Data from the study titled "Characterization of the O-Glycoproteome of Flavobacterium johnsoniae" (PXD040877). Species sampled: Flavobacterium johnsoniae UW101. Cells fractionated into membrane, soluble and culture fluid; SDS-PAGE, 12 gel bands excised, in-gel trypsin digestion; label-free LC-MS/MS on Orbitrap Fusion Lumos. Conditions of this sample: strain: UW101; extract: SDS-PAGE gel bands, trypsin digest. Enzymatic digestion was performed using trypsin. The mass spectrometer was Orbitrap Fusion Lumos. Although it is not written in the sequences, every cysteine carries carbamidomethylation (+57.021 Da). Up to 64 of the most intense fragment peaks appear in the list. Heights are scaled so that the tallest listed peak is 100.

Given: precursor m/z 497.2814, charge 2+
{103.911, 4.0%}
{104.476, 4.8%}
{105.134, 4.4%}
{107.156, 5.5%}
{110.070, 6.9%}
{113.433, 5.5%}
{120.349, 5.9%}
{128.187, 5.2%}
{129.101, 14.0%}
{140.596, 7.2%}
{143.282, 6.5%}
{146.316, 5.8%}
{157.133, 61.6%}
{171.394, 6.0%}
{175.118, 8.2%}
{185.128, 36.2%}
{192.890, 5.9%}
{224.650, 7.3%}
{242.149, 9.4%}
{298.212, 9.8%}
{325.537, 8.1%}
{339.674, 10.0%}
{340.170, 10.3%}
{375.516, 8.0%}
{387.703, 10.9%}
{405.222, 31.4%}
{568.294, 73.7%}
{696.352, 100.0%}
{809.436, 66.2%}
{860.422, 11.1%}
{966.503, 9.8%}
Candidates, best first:
  ALIQANHAR (confidence 99%)
Modified residues: none | Elemental formula: C42H72N16O12 | Explained intensity: 74% | Backbone bonds with an ion: 4 of 8 | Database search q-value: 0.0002 | Neutral mass: 992.548 Da
Fragment annotation:
{103.911, 4.0%} = ?
{104.476, 4.8%} = ?
{105.134, 4.4%} = ?
{107.156, 5.5%} = ?
{110.070, 6.9%} = imm(H)
{113.433, 5.5%} = ?
{120.349, 5.9%} = ?
{128.187, 5.2%} = ?
{129.101, 14.0%} = ?
{140.596, 7.2%} = ?
{143.282, 6.5%} = ?
{146.316, 5.8%} = ?
{157.133, 61.6%} = a2
{171.394, 6.0%} = ?
{175.118, 8.2%} = y1
{185.128, 36.2%} = b2
{192.890, 5.9%} = ?
{224.650, 7.3%} = ?
{242.149, 9.4%} = int(IQ)
{298.212, 9.8%} = b3
{325.537, 8.1%} = ?
{339.674, 10.0%} = ?
{340.170, 10.3%} = y6-NH3^2
{375.516, 8.0%} = ?
{387.703, 10.9%} = ?
{405.222, 31.4%} = y7^2
{568.294, 73.7%} = y5
{696.352, 100.0%} = y6
{809.436, 66.2%} = y7
{860.422, 11.1%} = ?
{966.503, 9.8%} = ?